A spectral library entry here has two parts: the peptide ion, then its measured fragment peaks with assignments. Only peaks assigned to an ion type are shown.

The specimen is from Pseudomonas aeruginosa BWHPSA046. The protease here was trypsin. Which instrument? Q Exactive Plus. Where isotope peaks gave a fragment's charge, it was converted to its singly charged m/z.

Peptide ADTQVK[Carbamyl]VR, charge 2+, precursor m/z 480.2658
72.08:49 <immonium V>
74.06:72 <immonium T>
84.05:44 <immonium Q-NH3>
101.07:48 <immonium Q>
158.09:25 <y1-NH3>
159.08:47 <a2>
175.12:75 <y1>
187.07:48 <b2>
274.19:27 <y2>
445.29:69 <y3>
544.36:100 <y4>
655.39:17 <y5-NH3>
672.41:52 <y5>
686.36:19 <b6>
773.46:39 <y6>
Certainty: 0.90

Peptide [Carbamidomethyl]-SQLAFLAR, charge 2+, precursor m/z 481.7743
84.04:9 <immonium Q-NH3>
86.10:72 <immonium L/I>
101.07:4 <immonium Q>
117.07:54 <a1>
120.08:38 <immonium F>
158.09:4 <y1-NH3>
175.12:24 <y1>
229.13:6 <y2-NH3>
245.12:6 <a2>
246.16:7 <y2>
255.11:8 <b2-H2O>
273.12:38 <b2>
332.20:4 <int. LAF>
359.24:8 <y3>
386.20:8 <b3>
506.31:28 <y4>
577.34:76 <y5>
690.43:100 <y6>
801.46:13 <y7-NH3>
818.48:8 <y7>
Certainty: 0.85